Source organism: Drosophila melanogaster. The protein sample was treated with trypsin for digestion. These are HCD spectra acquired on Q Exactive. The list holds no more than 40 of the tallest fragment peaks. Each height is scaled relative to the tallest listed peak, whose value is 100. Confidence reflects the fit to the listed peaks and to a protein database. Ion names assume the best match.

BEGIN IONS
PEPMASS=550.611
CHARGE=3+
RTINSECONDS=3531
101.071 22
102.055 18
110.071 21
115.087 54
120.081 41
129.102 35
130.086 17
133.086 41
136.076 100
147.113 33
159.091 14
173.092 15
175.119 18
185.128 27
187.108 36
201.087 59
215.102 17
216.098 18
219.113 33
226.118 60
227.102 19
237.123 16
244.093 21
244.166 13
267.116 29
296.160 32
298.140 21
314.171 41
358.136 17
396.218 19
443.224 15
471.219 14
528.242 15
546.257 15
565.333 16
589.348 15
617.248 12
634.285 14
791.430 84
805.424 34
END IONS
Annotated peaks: Y immonium = 136.076, y7 = 791.430, F immonium = 120.081, y1-H2O = 129.102, y1 = 147.113, Q immonium = 101.071, b2 = 244.093, internal-PEA = 298.140, y7++ = 396.218, E immonium = 102.055, a2 = 216.098, y1-NH3 = 130.086, b4 = 358.136, y5 = 565.333, internal-PEATF = 546.257, a5 = 443.224, b5 = 471.219, b6 = 634.285
ID: NEGGLYPQPEATFVK
Match confidence: secure
Competing matches: n/a
Molecular formula: C75H112N18O24 | Theoretical neutral mass: 1648.8097 Da | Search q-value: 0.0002 | From protein: FACT complex subunit spt16 (dre4, Q8IRG6) | Protein positions: 588-602 | Precursor neutral mass: 1648.811 Da